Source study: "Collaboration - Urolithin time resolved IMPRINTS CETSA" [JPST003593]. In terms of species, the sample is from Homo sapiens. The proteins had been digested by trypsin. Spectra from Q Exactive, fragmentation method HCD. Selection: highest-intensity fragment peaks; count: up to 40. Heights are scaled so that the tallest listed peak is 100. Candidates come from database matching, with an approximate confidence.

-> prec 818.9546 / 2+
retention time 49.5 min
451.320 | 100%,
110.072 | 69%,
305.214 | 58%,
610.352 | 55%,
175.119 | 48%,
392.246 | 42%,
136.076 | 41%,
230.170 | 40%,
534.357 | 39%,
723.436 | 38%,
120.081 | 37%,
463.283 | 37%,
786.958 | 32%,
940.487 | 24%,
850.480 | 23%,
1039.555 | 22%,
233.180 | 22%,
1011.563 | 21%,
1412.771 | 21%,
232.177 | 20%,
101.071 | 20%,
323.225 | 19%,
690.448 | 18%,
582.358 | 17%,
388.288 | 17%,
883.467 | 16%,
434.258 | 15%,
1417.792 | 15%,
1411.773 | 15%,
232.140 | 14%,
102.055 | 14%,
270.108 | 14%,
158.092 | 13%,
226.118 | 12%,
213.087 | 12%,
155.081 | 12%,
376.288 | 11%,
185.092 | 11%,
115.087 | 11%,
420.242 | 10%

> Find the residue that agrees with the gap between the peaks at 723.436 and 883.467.
The separation is 160.031, consistent with cysteine (C) with carbamidomethylation at residue mass 160.031.

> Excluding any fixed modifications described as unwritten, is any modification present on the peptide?
Yes, the peptide is modified: a TMTpro tag on the N-terminus, carbamidomethylation on C5, oxidation on M8 and a TMTpro tag on K9.

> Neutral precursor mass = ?
Mass (neutral) 1635.895 Da, computed as (m/z − 1.00728) × 2.

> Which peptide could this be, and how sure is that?
(+304.21)-SAFLC(+57.02)GVM(+15.99)K(+304.21) (confident)

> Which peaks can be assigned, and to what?
451.320: y1, 305.214: cleaved tag, 610.352: b3, 392.246: b1, 534.357: y2-64, 723.436: b4, 120.081: immonium F, 463.283: b2, 786.958: prec-64^2+, 940.487: b6, 850.480: y5-64, 1039.555: b7, 1011.563: a7, 690.448: y4-64, 582.358: a3, 883.467: b5